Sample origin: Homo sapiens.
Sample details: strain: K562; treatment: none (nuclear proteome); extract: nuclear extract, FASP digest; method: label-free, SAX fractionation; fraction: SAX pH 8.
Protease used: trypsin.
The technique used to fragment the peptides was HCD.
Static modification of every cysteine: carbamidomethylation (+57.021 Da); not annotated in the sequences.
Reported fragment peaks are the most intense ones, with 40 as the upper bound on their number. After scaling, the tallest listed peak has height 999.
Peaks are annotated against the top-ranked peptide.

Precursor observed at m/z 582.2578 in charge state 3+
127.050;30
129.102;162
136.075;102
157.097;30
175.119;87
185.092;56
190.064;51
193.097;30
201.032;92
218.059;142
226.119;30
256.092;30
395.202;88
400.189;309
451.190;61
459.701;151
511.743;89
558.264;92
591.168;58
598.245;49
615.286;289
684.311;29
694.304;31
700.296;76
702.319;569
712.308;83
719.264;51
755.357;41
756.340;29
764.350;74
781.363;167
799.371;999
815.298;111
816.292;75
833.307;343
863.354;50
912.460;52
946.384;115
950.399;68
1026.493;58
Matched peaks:
- y1, 175.119
- y3, 395.202
- y4, 558.264
- y5, 615.286
- y6, 702.319
- y7, 799.371
- y7²⁺, 400.189
- y8, 912.460
- y9, 1026.493
- y13²⁺, 764.350
- b2, 218.059
- b5, 591.168
- b6, 719.264
- b7, 833.307
- b8, 946.384
- y6-H2O, 684.311
- y7-H2O, 781.363
- b7-H2O, 815.298
- a2, 190.064
- internal-PS-CO, 157.097
- internal-PS, 185.092
- imm. Y, 136.075
Leading candidate: GCEEDKNLPSGYGYR
P(correct): 99%
Mods: only the fixed ones
Molecular formula: C73H109N21O27S
Theoretical neutral mass: 1743.7522 Da
Error: -0.4 ppm
Intensity explained: 77%
From protein: Inositol hexakisphosphate and diphosphoinositol-pentakisphosphate kinase 2 (PPIP5K2, O43314)
Protein's organism: Homo sapiens